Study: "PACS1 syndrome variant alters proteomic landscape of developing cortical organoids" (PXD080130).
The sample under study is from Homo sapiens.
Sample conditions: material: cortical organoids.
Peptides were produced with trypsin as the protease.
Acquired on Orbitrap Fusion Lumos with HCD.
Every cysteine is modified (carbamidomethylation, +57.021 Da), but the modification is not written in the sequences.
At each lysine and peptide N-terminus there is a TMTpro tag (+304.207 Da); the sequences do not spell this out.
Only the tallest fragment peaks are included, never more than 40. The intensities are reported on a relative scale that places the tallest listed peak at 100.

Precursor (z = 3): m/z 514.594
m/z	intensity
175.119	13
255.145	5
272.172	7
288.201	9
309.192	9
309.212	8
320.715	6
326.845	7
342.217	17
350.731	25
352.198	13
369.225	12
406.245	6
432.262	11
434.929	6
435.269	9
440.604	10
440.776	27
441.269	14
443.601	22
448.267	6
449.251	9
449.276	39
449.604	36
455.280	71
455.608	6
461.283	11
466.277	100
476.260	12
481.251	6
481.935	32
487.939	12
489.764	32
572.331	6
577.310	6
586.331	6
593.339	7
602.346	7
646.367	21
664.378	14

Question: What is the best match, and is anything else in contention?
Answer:
* RRT(ph)PT(ph)PPPR 99%

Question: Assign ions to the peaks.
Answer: 175.12 (y1), 255.15 (y2-NH3), 272.17 (y2), 309.21 (b2++), 350.73 (b3-H3PO4++), 352.20 (y3-NH3), 369.23 (y3), 448.27 (y4-H2O), 449.25 (y4-NH3), 466.28 (y4), 481.94 (prec-H3PO4+++), 489.76 (b5-H3PO4++), 646.37 (y6-H3PO4)